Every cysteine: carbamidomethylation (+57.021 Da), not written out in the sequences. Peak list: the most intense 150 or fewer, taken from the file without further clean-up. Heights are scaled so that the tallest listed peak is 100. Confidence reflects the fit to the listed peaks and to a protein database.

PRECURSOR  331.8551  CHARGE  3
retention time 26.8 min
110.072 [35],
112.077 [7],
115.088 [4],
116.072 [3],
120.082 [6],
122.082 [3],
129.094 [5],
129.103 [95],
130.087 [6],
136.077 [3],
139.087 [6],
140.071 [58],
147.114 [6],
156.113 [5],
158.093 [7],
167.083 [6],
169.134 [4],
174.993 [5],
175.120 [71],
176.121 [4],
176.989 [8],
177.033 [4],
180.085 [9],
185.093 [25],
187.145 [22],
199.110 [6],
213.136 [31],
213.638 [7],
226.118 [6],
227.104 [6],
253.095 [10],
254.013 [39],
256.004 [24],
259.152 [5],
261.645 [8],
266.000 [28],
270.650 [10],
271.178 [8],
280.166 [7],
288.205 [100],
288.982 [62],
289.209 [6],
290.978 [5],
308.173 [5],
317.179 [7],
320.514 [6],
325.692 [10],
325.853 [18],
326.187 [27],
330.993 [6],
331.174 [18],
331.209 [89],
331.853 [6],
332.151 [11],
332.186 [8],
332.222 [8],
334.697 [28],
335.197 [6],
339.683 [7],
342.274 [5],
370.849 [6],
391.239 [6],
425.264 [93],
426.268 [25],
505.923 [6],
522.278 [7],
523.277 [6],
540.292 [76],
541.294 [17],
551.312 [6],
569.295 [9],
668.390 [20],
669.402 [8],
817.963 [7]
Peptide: [Gln->pyro-Glu]-QTLKDHLR, 99%
PTMs: cyclisation to pyroglutamate on the N-terminus
Chemical formula: C43H72N14O13
Bonds covered: 6 of 7
Measured neutral mass: 992.543 Da
Matched peaks:
288.21 → y2
425.26 → y3
540.29 → y4
175.12 → y1
110.07 → immonium H
213.14 → y3(2+)
334.70 → y5(2+)
326.19 → y5-NH3(2+)
426.27 → y3 isotope
185.09 → a2
668.39 → y5
325.85 → prec-H2O(3+)
541.29 → y4 isotope
325.69 → y5-H2O(2+)
253.10 → int DH
270.65 → y4(2+)
569.30 → b5
261.65 → y4-H2O(2+)
271.18 → y2-NH3
522.28 → y4-H2O
158.09 → y1-NH3
213.64 → y3(2+) isotope
391.24 → y6(2+)
335.20 → y5(2+) isotope
331.85 → prec(3+)
289.21 → y2 isotope
176.12 → y1 isotope

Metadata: Sample organism: Homo sapiens. The digesting enzyme was trypsin. The technique used to fragment the peptides was HCD.